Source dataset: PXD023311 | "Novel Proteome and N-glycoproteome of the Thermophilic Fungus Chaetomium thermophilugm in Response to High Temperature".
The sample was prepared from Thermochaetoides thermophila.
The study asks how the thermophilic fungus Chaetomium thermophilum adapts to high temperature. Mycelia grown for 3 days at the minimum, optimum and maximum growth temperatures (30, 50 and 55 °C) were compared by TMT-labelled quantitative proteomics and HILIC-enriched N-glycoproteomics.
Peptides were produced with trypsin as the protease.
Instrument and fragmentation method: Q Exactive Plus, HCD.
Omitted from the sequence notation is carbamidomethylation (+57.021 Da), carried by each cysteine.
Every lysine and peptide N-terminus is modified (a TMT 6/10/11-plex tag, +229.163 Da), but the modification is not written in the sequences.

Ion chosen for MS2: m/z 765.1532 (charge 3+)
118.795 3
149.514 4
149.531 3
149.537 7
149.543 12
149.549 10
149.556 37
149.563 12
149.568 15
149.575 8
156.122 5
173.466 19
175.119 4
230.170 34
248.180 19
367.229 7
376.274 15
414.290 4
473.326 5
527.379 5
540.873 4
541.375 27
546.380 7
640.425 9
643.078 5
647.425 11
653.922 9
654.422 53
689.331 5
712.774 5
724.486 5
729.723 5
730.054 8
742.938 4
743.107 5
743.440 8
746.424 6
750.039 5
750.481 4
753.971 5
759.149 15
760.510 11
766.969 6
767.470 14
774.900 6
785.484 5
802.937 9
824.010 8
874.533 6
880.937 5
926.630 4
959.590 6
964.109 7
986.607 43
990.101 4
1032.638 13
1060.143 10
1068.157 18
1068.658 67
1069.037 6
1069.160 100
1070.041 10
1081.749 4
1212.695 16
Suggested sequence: HKKPEPELTGLK [confident]
Formula: C94[13C]16H185N21[15N]4O26
Theoretical neutral mass: 2292.4341 Da
Backbone bonds with an ion: 8 of 11
Protein: ATP-dependent 6-phosphofructokinase (CTHT_0014530, G0S1R4)
Species: Chaetomium thermophilum
Neutral mass: 2292.438 Da
Residues the ladder does not order: P4-E5, P6-E7, G10-L11
Peaks accounted for:
118.795 3 unassigned
149.514 4 unassigned
149.531 3 unassigned
149.537 7 unassigned
149.543 12 unassigned
149.549 10 unassigned
149.556 37 unassigned
149.563 12 unassigned
149.568 15 unassigned
149.575 8 unassigned
156.122 5 unassigned
173.466 19 unassigned
175.119 4 unassigned
230.170 34 whole tag
248.180 19 unassigned
367.229 7 b1
376.274 15 y1
414.290 4 unassigned
473.326 5 unassigned
527.379 5 unassigned
540.873 4 unassigned
541.375 27 b3^2
546.380 7 y3
640.425 9 unassigned
643.078 5 y11^3
647.425 11 y4
653.922 9 unassigned
654.422 53 b5^2
689.331 5 unassigned
712.774 5 unassigned
724.486 5 b2
729.723 5 unassigned
730.054 8 unassigned
742.938 4 unassigned
743.107 5 unassigned
743.440 8 unassigned
746.424 6 unassigned
750.039 5 unassigned
750.481 4 unassigned
753.971 5 unassigned
759.149 15 prec-H2O^3
760.510 11 y5
766.969 6 unassigned
767.470 14 b7^2
774.900 6 unassigned
785.484 5 y10^2
802.937 9 unassigned
824.010 8 b8^2
874.533 6 b9^2
880.937 5 unassigned
926.630 4 unassigned
959.590 6 b11^2
964.109 7 y11^2
986.607 43 y7
990.101 4 unassigned
1032.638 13 unassigned
1060.143 10 unassigned
1068.157 18 unassigned
1068.658 67 unassigned
1069.037 6 unassigned
1069.160 100 unassigned
1070.041 10 unassigned
1081.749 4 b3
1212.695 16 y9